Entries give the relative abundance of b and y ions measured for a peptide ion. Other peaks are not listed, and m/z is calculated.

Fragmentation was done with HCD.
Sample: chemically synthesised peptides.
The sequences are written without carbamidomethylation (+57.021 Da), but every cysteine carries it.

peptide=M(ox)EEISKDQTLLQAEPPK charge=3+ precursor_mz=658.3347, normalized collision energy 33
147.113 15 y1+
171.113 8 y3++
244.166 19 y2+
277.085 14 b2+
341.218 100 y3+
406.128 17 b3+
470.261 4 y4+
519.212 4 b4+
539.740 5 b9++
541.298 9 y5+
596.282 4 b10++
669.357 19 y6+
684.380 3 y12++
727.896 8 y13++
734.339 3 b6+
752.372 3 b13++
782.441 28 y7+
784.438 7 y14++
848.959 8 y15++
895.525 9 y8+
996.572 7 y9+
1239.658 5 y11+

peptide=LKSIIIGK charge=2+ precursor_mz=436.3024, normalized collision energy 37
147.113 93 y1+
204.134 17 y2+
242.186 73 b2+
317.218 90 y3+
379.760 17 y7++
442.302 20 b4+
543.386 5 y5+
630.419 14 y6+
758.513 100 y7+

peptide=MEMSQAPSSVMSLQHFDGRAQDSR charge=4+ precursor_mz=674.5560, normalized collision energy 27
175.119 8 y1+
261.090 72 b2+
262.151 48 y2+
392.131 13 b3+
395.202 16 y7++
452.715 4 y8++
479.163 6 b4+
506.247 4 y13+++
576.274 4 y5+
594.779 9 y10++
607.221 5 b5+
611.960 6 y16+++
640.971 7 y17+++
658.808 15 y11++
673.322 100 y18+++
678.259 10 b6+
697.001 47 y19+++
715.350 8 y12++
732.375 4 y6+
739.687 3 y20+++
758.866 26 y13++
768.698 8 y21+++
789.396 12 y7+
812.378 4 y22+++
824.386 39 y14++
873.921 14 y15++
917.437 13 y16++
960.953 17 y17++
1009.479 74 y18++
1044.998 20 y19++
1109.027 4 y20++

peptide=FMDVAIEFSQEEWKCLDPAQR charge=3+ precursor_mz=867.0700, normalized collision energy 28
175.119 5 y1+
279.116 19 b2+
303.178 2 y2+
394.143 64 b3+
471.267 100 y4+
493.212 13 b4+
564.249 16 b5+
586.294 7 y5+
587.295 4 y9++
651.817 2 y10++
677.333 6 b6+
699.378 4 y6+
716.338 3 y11++
780.367 6 y12++
806.375 2 b7+
823.883 15 y13++
859.409 15 y7+
897.417 32 y14++
953.444 8 b8+
961.939 55 y15++
987.504 8 y8+
1018.481 54 y16++
1053.999 73 y17++
1103.533 18 y18++
1161.047 44 y19++
1173.583 6 y9+
1226.567 6 y20++
1302.626 4 y10+
1431.669 2 y11+

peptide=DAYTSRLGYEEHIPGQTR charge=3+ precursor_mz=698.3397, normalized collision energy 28
175.119 2 y1+
187.071 2 b2+
276.167 1 y2+
279.653 3 y5++
336.195 1 y6++
350.135 2 b3+
404.225 1 y3+
404.725 3 y7++
451.182 1 b4+
461.247 2 y4+
469.246 3 y8++
533.767 1 y9++
558.299 100 y5+
578.767 1 b10++
615.299 1 y10++
643.288 1 b11++
643.810 2 y11++
671.383 12 y6+
694.315 1 b6+
700.352 1 y12++
711.818 54 b12++
768.360 16 b13++
778.402 1 y13++
807.400 1 b7+
808.442 3 y7+
816.886 1 b14++
821.918 2 y14++
864.421 1 b8+
872.442 5 y15++
909.426 1 b16++
937.485 1 y8+
953.974 4 y16++
1027.484 1 b9+
1156.527 3 b10+
1285.570 8 b11+
1422.628 1 b12+

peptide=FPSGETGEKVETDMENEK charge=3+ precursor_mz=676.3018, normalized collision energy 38
147.113 79 y1+
245.128 45 b2+
276.155 37 y2+
332.160 6 b3+
383.158 20 y6++
390.198 100 y3+
518.225 17 b5+
519.241 41 y4+
650.281 78 y5+
689.312 9 b13++
755.341 20 y13++
765.308 24 y6+
848.373 28 y15++
866.356 52 y7+
891.889 35 y16++
995.399 74 y8+
1094.467 46 y9+
1222.562 9 y10+

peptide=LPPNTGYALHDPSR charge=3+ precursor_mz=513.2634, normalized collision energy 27
175.119 3 y1+
211.144 18 b2+
306.148 4 y5++
359.204 17 y3+
474.231 7 y4+
508.251 6 y9++
558.775 5 y10++
611.290 5 y5+
615.797 6 y11++
664.323 100 y12++
712.849 11 y13++
724.374 3 y6+
795.411 3 y7+
814.409 2 b8+
1015.496 2 y9+

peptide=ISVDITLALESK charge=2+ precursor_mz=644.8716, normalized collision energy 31
147.113 10 y1+
201.123 78 b2+
234.145 27 y2+
300.192 3 b3+
363.187 21 y3+
415.219 39 b4+
476.271 31 y4+
528.303 8 b5+
547.309 42 y5+
629.350 3 b6+
660.393 35 y6+
761.440 100 y7+
813.472 2 b8+
874.524 40 y8+
989.551 98 y9+
1088.620 56 y10+
1175.652 63 y11+

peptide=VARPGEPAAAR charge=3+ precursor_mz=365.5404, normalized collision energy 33
171.113 11 b2+
175.119 60 y1+
243.145 38 y5++
246.156 17 y2+
317.193 60 y3+
327.214 29 b3+
388.230 100 y4+
462.754 21 y9++
481.288 26 b5+
485.283 81 y5+
498.273 95 y10++
610.331 72 b6+
768.400 21 y8+

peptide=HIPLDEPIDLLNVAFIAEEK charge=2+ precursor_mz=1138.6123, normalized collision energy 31
147.113 3 y1+
251.150 100 b2+
276.155 6 y2+
405.198 5 y3+
461.287 4 b4+
476.235 16 y4+
572.306 2 b10++
576.314 6 b5+
589.319 9 y5+
628.848 3 b11++
685.869 2 b12++
705.357 11 b6+
735.404 5 b13++
736.388 10 y6+
770.922 4 b14++
786.438 2 y14++
807.425 12 y7+
906.493 5 y8+
1013.541 33 y18++
1020.536 13 y9+
1030.520 4 b9+
1133.620 7 y10+
1246.704 11 y11+
1256.688 3 b11+
1361.731 8 y12+
1370.731 3 b12+
1540.837 4 b14+
1571.868 22 y14+
1700.911 3 y15+
1815.938 5 y16+